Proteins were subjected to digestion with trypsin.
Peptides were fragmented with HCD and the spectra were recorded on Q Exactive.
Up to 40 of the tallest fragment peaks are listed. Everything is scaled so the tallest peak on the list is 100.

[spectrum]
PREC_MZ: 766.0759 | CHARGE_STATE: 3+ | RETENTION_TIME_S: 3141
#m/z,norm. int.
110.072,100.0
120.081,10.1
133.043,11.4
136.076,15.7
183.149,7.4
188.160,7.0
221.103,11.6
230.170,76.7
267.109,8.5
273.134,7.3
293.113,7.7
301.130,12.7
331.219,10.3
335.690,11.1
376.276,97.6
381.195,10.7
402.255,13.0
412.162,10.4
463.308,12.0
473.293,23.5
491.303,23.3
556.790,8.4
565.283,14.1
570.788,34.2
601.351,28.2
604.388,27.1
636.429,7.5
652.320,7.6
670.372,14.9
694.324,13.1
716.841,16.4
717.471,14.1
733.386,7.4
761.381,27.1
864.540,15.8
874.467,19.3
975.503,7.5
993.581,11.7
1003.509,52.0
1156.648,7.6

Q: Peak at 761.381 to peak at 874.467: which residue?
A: Taking the difference yields 113.086, in agreement with leucine or isoleucine (L/I), residue mass 113.084.

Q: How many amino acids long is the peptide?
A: Its length is 15 residues.

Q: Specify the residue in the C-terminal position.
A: Residue: lysine (K).

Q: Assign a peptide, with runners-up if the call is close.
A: [TMT6plex]-TAAQC[Carbamidomethyl]LEHYEFLLDK[TMT6plex] - almost certain

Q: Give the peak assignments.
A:
110.072 → imm(H)
120.081 → imm(F)
133.043 → imm(C(cam))
136.076 → imm(Y)
230.170 → cleaved tag
267.109 → internal EH
273.134 → internal HY-CO
293.113 → internal YE
301.130 → internal HY
331.219 → b1
376.276 → y1
402.255 → b2
473.293 → b3
491.303 → y2
570.788 → b8²⁺
601.351 → b4
604.388 → y3
652.320 → b9²⁺
716.841 → b10²⁺
717.471 → y4
733.386 → a5
761.381 → b5
864.540 → y5
874.467 → b6
993.581 → y6
1003.509 → b7
1156.648 → y7

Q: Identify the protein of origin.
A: Cell division cycle 5-like protein (Cdc5l, Q6A068), residues 92 to 106 (not unique: other genes encoding it, 1).

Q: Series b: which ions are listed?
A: b1, b2, b3, b4, b5, b6, b7, b8, b9 and b10.